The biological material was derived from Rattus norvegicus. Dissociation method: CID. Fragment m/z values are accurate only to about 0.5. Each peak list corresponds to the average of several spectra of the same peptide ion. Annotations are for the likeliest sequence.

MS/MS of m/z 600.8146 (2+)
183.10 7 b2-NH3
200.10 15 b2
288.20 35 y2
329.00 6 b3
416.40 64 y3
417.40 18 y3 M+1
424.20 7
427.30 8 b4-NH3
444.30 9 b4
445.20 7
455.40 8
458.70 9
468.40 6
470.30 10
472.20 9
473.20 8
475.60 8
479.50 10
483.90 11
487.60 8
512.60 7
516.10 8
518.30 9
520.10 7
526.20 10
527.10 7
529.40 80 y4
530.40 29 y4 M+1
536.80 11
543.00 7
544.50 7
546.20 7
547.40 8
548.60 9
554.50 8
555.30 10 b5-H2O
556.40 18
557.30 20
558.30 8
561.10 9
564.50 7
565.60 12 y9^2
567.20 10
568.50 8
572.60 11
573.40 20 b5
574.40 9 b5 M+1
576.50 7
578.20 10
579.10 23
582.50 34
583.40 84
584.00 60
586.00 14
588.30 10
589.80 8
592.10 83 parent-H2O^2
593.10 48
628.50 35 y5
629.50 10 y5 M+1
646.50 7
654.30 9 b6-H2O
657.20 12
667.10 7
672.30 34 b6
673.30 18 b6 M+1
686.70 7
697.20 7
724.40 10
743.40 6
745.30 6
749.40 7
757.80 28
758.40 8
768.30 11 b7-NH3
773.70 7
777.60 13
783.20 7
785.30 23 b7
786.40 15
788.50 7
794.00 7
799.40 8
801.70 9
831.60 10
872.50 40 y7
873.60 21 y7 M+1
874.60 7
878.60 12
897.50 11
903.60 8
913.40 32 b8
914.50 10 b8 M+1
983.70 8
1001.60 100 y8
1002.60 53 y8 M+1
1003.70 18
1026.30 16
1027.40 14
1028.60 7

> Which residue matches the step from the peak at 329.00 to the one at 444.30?
A gap of 115.30 fits aspartate (D), residue mass 115.03.

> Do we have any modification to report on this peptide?
No, there is none to report.

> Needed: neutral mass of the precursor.
1199.615 Da, found by subtracting 1.00728 from the m/z and multiplying the difference by 2.

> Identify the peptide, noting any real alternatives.
1. AQEDEVLQLR - 99%

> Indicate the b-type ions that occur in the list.
b2, b3, b4, b5, b6, b7 and b8.

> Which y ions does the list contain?
y2, y3, y4, y5, y7, y8 and y9.